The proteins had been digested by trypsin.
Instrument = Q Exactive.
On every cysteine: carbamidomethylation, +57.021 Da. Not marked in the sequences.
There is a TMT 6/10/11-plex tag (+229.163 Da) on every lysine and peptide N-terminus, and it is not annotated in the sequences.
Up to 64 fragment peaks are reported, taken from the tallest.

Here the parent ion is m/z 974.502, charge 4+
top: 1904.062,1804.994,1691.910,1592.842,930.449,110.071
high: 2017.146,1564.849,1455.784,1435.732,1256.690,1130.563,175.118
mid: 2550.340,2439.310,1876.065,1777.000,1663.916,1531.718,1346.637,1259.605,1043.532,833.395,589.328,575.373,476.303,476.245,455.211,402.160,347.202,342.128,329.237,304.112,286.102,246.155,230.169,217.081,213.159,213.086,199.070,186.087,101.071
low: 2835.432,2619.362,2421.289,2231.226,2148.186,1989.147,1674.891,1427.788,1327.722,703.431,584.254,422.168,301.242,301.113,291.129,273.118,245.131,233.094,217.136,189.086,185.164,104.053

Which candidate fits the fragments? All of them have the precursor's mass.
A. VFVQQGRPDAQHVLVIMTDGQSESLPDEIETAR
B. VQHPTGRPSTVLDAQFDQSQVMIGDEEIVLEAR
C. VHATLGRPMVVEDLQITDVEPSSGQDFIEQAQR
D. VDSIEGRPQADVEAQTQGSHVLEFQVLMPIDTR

Chosen: A (VFVQQGRPDAQHVLVIMTDGQSESLPDEIETAR).

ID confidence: 99%
Fragment ions:
101.07,immonium Q
104.05,immonium M
110.07,immonium H
175.12,y(1)
185.16,VL-CO internal
186.09,QG internal
189.09,TD-CO internal
199.07,TD-H2O internal
213.09,PD internal
213.16,VL internal
217.08,TD internal
217.14,IM-CO internal
230.17,tag ion
233.09,MT internal
245.13,IM internal
246.16,y(2)
273.12,GQS internal
286.10,SES-H2O internal
301.11,DGQ internal
301.24,a(1)
304.11,SES internal
329.24,b(1)
342.13,PDE internal
347.20,y(3)
402.16,TDGQ internal
455.21,LPDE internal
476.25,y(4)
476.30,b(2)
575.37,b(3)
584.25,PDEIE internal
589.33,y(5)
703.43,b(4)
833.40,y(7)
930.45,y(8)
1043.53,y(9)
1130.56,y(10)
1256.69,b(9)
1259.61,y(11)
1327.72,b(10)
1346.64,y(12)
1427.79,a(11)
1455.78,b(11)
1531.72,y(14)
1564.85,a(12)
1592.84,b(12)
1663.92,a(13)
1674.89,b(13)-NH3
1691.91,b(13)
1777.00,a(14)
1804.99,b(14)
1876.07,a(15)
1904.06,b(15)
1989.15,a(16)
2017.15,b(16)
2148.19,b(17)
2231.23,b(18)-H2O
2421.29,b(20)
2619.36,b(22)-NH3
2835.43,b(24)-NH3